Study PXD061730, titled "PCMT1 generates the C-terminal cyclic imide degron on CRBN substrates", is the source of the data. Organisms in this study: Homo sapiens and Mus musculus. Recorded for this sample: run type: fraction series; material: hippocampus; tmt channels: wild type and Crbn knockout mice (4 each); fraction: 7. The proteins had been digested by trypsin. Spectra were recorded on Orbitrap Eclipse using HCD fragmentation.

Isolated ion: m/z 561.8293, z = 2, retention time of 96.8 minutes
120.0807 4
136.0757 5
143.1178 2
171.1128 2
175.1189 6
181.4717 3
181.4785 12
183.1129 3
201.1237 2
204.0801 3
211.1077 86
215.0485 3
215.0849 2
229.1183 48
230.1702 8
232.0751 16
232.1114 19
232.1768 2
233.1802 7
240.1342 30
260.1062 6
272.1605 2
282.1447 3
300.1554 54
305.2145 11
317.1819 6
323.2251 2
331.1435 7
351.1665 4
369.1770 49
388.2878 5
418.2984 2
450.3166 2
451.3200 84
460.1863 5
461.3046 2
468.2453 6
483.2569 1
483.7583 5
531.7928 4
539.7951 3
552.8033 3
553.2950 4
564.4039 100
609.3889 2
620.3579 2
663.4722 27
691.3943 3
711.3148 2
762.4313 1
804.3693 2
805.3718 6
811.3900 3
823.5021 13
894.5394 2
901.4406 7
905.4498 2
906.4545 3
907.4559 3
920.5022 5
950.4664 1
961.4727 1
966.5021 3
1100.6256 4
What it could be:
1) [+42.0106]-SVAC[+57.0215]VLK[+304.2071]: very high, 99%
Modifications: acetylation on the N-terminus, carbamidomethylation on C4 and a TMTpro tag on K7
Calculated mass: 1121.6439 Da
Cleavages seen: 5 of 6
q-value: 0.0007
Neutral mass: 1121.644 Da
Assignments: 451.3200 y1, 564.4039 y2, 663.4722 y3, 823.5021 y4, 894.5394 y5, 229.1183 b2, 300.1554 b3, 460.1863 b4, 211.1077 b2-H2O, 282.1447 b3-H2O, 201.1237 a2, 272.1605 a3, 143.1178 internal VA-CO, 171.1128 internal VA, 204.0801 internal AC[+57.0215]-CO, 232.0751 internal AC[+57.0215], 232.1114 internal C[+57.0215]V-CO, 260.1062 internal C[+57.0215]V, 331.1435 internal VAC[+57.0215], 305.2145 intact tag